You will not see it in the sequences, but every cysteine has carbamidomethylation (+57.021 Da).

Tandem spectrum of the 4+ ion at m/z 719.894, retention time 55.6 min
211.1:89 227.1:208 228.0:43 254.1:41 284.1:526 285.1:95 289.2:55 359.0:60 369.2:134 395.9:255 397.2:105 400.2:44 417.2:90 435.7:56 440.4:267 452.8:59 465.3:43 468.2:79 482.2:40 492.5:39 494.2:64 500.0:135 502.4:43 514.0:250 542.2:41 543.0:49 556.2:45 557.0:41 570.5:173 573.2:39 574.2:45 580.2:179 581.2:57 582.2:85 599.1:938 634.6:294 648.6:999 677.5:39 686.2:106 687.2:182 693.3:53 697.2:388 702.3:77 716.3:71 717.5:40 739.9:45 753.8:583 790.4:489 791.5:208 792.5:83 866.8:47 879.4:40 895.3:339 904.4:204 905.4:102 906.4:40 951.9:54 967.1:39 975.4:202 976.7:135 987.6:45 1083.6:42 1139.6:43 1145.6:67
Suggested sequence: PDIRPHYFIGVPIPEGIANPIYQAAK
Posterior probability: 0.99
Not ruled out: -
Modifications: none | Calculated monoisotopic mass: 2875.5385 Da | Bonds covered: 18 of 25 | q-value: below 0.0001 | Protein match: RNA 2',3'-cyclic phosphodiesterase (ytlP, O34570) | Residues: 2-27 | Measured neutral mass: 2875.547 Da
Fragment matches: 289.2 y3; 395.9 y7^2; 400.2 y4-NH3; 417.2 y4; 440.4 b7^2; 452.8 y8^2; 482.2 b4; 514.0 b8^2; 570.5 b9^2; 580.2 y5; 581.2 y5 isotope; 599.1 b10^2; 648.6 b11^2; 686.2 y13^2; 693.3 y6; 697.2 b12^2; 716.3 b6; 753.8 b13^2; 790.4 y7; 879.4 b7; 895.3 b16^2; 904.4 y8; 905.4 y8 isotope; 975.4 y9; 1139.6 b9; 1145.6 y11

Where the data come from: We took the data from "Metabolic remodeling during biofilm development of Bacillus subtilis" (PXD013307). The sample was taken from Bacillus subtilis subsp. subtilis NCIB 3610 = ATCC 6051 = DSM 10. Experimental condition: strain: NCIB 3610; material: pellicle biofilm cells; time: 28 h. The peptides result from digestion with trypsin. These are HCD spectra. Low-resolution MS/MS; allow 0.5 m/z on fragment masses.